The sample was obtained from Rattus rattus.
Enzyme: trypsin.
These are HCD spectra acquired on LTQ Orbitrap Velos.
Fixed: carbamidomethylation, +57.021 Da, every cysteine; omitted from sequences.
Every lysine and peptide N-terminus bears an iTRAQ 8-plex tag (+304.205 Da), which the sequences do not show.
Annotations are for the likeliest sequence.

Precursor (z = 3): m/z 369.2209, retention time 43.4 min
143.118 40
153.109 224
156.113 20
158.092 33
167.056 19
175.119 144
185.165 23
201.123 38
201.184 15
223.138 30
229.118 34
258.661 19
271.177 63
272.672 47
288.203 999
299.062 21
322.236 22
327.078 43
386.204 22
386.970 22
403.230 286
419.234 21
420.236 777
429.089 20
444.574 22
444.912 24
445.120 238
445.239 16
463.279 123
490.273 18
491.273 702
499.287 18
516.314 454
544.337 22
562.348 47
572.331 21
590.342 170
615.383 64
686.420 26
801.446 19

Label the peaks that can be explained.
{"y1": 175.119, "y2": 288.203, "y3": 403.230, "y4": 516.314, "y4++": 258.661, "y5": 615.383, "y6": 686.420, "b1": 420.236, "b2": 491.273, "b3": 590.342, "y1-NH3": 158.092, "y2-NH3": 271.177, "y3-NH3": 386.204, "y4-NH3": 499.287, "b3-H2O": 572.331, "a2": 463.279, "a3": 562.348, "internal-LD-CO": 201.123, "internal-LD": 229.118}

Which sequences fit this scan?
DAVLDLR, very strong

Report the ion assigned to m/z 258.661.
The peak at m/z 258.661 is the ion y4++, which here means the last 4 residues (LDLR), charge 2+.

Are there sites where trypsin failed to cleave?
It has none.